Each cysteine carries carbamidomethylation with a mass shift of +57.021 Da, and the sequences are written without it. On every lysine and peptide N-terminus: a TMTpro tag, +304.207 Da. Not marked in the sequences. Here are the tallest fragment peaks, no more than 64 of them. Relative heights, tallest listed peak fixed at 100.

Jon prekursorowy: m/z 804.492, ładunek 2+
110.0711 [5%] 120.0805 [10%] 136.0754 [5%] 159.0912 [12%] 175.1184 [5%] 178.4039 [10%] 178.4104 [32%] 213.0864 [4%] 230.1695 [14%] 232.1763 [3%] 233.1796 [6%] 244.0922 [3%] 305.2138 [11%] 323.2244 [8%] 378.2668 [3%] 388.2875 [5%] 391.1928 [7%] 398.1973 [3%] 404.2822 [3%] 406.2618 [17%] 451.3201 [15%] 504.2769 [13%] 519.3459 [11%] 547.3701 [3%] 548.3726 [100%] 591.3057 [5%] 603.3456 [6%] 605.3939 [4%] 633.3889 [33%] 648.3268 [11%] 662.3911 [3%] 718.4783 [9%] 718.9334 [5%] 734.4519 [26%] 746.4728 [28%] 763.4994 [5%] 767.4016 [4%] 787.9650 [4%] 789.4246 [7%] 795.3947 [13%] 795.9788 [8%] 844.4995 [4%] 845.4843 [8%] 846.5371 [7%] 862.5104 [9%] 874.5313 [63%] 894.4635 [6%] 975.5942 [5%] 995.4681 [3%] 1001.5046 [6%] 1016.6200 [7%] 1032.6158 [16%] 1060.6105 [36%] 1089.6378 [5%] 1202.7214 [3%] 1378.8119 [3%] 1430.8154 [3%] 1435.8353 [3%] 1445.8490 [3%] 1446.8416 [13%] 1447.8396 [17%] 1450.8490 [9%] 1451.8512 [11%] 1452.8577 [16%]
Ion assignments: y1 +K = 451.3201; y2 +P = 548.3726; y3 +W = 734.4519; y4 +Q = 862.5104; y5 +I = 975.5942; y6 +N = 1089.6378; y7 +L = 1202.7214; b1 +T = 406.2618; b2 +L = 519.3459; b3 +N = 633.3889; b4 +I = 746.4728; b5 +Q = 874.5313; b6 +W = 1060.6105; y4-H2O = 844.4995; y4-NH3 = 845.4843; a1 = 378.2668; a3 = 605.3939; a4 = 718.4783; a5 = 846.5371; a6 = 1032.6158; p-NH3++ = 795.9788; imm. W = 159.0912; cleaved tag = 305.2138
Rank 1: TLNIQWPK
Conf.: firm, 99%
Theoretical neutral mass: 1606.9692 Da | Explained intensity: 59% | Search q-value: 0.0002 | Precursor neutral mass: 1606.969 Da | Specificity: one end was not made by the enzyme

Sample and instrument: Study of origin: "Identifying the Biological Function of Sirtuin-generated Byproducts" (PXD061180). The sample analysed here came from Homo sapiens. Sample conditions: strain: HCT116; material: cell lysate; extract: soluble fraction after 48-58 °C heat gradient; multiplexed treatments: water control, O-acetyl-ADP-ribose, ADP-ribose, nicotinamide, NAD, AMP (1 mM each). The proteins were cleaved with trypsin. MS instrument: Orbitrap Fusion Lumos | fragmentation: HCD.